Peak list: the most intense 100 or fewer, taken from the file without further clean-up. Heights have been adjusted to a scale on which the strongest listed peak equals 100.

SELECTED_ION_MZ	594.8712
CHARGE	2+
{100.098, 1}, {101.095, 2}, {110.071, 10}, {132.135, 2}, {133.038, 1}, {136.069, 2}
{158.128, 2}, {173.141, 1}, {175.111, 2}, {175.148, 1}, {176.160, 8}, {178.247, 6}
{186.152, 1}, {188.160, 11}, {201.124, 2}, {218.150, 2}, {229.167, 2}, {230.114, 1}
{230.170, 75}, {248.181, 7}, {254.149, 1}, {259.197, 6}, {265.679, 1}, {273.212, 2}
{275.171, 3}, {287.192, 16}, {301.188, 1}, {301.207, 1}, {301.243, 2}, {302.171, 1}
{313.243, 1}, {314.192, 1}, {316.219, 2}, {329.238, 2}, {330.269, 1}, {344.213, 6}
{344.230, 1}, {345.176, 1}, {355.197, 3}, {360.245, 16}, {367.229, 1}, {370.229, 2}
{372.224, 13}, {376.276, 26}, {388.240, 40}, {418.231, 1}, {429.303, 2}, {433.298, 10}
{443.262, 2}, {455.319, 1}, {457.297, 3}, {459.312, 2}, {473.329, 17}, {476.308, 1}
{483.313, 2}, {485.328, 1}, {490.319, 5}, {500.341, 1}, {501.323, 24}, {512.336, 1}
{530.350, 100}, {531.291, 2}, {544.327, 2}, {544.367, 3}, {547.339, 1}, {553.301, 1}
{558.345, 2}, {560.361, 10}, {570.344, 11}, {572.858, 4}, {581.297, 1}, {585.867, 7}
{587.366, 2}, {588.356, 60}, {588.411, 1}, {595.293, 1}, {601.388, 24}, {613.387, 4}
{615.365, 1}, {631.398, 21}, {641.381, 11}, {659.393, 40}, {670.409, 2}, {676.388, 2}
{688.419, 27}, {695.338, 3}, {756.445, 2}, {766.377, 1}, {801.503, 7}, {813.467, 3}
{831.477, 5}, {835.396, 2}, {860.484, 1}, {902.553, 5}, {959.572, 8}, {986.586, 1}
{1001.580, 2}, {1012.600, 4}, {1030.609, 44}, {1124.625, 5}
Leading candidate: (+229.16)-GTISAPGK(+229.16) (confident, 99%)
Calculated mass: 1187.7280 Da
Precursor mass error: -0.1 ppm
Intensity explained: 71%
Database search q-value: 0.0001
Observed mass: 1187.728 Da
Residues the ladder does not order: none
Fragment matches:
m/z 201.124: IS internal
m/z 230.170: intact tag
m/z 259.197: a1
m/z 287.192: b1
m/z 302.171: TIS internal
m/z 360.245: a2
m/z 370.229: b2-18
m/z 376.276: y1
m/z 388.240: b2
m/z 433.298: y2
m/z 443.262: y7-17(2+)
m/z 473.329: a3
m/z 483.313: b3-18
m/z 501.323: b3
m/z 512.336: y3-18
m/z 530.350: y3
m/z 560.361: a4
m/z 570.344: b4-18
m/z 585.867: precursor-18(2+)
m/z 588.356: b4
m/z 601.388: y4
m/z 631.398: a5
m/z 641.381: b5-18
m/z 659.393: b5
m/z 670.409: y5-18
m/z 688.419: y5
m/z 756.445: b6
m/z 801.503: y6
m/z 813.467: b7
m/z 902.553: y7

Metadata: In terms of species, the sample is from Homo sapiens. The digestion used trypsin. The data come from Q Exactive.